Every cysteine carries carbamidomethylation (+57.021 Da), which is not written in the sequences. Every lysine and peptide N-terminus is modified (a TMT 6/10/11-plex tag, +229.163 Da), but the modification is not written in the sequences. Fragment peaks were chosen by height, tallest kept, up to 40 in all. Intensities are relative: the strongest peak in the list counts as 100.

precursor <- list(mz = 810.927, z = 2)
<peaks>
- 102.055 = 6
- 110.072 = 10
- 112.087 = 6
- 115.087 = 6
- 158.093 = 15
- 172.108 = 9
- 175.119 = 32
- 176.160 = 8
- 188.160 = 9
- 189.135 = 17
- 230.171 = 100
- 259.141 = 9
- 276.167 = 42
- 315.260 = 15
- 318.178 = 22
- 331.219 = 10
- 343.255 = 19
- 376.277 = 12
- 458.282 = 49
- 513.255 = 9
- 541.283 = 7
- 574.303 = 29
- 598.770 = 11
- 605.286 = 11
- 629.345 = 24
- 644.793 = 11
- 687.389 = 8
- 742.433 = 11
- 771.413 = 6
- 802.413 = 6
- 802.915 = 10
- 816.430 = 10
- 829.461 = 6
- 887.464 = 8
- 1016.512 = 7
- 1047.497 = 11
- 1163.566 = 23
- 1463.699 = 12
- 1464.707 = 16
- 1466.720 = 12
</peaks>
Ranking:
#1 LDGNLSTQTGETR, 99%
Mods: only the fixed ones | Elemental formula: C63[13C]4H114N19[15N]O26 | Calculated monoisotopic mass: 1619.8318 Da | Bonds covered: 7 of 12 | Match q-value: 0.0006 | Neutral mass: 1619.839 Da | Order not fixed by the main ion series: G3-N4, T7-E11
Annotated peaks:
<peaks>
- 102.055 = 6 [immonium E]
- 110.072 = 10 [?]
- 112.087 = 6 [immonium R-NH3]
- 115.087 = 6 [?]
- 158.093 = 15 [y1-NH3]
- 172.108 = 9 [?]
- 175.119 = 32 [y1]
- 176.160 = 8 [?]
- 188.160 = 9 [?]
- 189.135 = 17 [?]
- 230.171 = 100 [cleaved tag]
- 259.141 = 9 [y2-NH3]
- 276.167 = 42 [y2]
- 315.260 = 15 [a1]
- 318.178 = 22 [?]
- 331.219 = 10 [?]
- 343.255 = 19 [b1]
- 376.277 = 12 [?]
- 458.282 = 49 [b2]
- 513.255 = 9 [?]
- 541.283 = 7 [?]
- 574.303 = 29 [?]
- 598.770 = 11 [?]
- 605.286 = 11 [?]
- 629.345 = 24 [b4]
- 644.793 = 11 [?]
- 687.389 = 8 [?]
- 742.433 = 11 [b5]
- 771.413 = 6 [?]
- 802.413 = 6 [precursor-NH3++]
- 802.915 = 10 [precursor-NH3++ 13C]
- 816.430 = 10 [?]
- 829.461 = 6 [b6]
- 887.464 = 8 [?]
- 1016.512 = 7 [?]
- 1047.497 = 11 [?]
- 1163.566 = 23 [y11]
- 1463.699 = 12 [?]
- 1464.707 = 16 [?]
- 1466.720 = 12 [?]
</peaks>

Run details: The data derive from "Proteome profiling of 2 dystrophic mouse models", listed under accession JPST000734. organism=Mus musculus. The sample: strain: C57BL/6 background; material: tibialis anterior muscle; health: mixed: healthy and Duchenne muscular dystrophy models; time: 16 weeks of age; multiplexed genotypes: wild type, mdx, mdx52 (3 mice each); fraction: IEF fraction 31. Enzyme: trypsin. Fragment spectra were generated by HCD and measured on Q Exactive.